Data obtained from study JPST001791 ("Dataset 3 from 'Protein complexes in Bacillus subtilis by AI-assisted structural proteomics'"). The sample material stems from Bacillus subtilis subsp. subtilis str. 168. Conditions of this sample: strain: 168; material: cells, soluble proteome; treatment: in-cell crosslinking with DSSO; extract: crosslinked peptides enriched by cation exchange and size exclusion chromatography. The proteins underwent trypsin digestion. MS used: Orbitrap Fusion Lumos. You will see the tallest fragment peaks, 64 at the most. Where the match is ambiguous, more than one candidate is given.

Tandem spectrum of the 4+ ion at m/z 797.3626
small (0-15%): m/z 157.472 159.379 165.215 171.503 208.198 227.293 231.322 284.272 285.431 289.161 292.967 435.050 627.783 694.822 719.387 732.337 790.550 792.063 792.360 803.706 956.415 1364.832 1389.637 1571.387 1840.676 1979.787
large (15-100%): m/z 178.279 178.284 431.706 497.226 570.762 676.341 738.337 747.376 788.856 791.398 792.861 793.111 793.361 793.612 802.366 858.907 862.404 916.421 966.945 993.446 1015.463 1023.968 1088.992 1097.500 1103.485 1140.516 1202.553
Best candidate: NREYIADMFNTDLQSWVFADQTHDNR 99%
PTMs: none; Share of listed intensity explained: 65%; Cleavages seen: 15 of 25; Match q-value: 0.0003; From protein: Purine nucleoside phosphorylase YlmD (ylmD, O31726); Residues: 65-90; Species: Bacillus subtilis; Neutral mass: 3185.421 Da
Peak identities: y13-H2O^2 = 793.361 | b7 = 862.404 | y17^2 = 1023.968 | b8 = 993.446 | p-H2O^4 = 792.861 | y13^2 = 802.366 | p-NH3^4 = 793.111 | y16^2 = 966.945 | y9 = 1103.485 | y15^2 = 916.421 | y18^2 = 1097.500 | b5 = 676.341 | b9 = 1140.516 | y12^2 = 738.337 | b9^2 = 570.762 | b6 = 747.376 | y14^2 = 858.907 | b7^2 = 431.706 | y18-NH3^2 = 1088.992 | b8^2 = 497.226 | y10 = 1202.553 | a6 = 719.387 | y11^2 = 694.822 | b13^2 = 792.360 | b10^2 = 627.783 | y8 = 956.415 | y2 = 289.161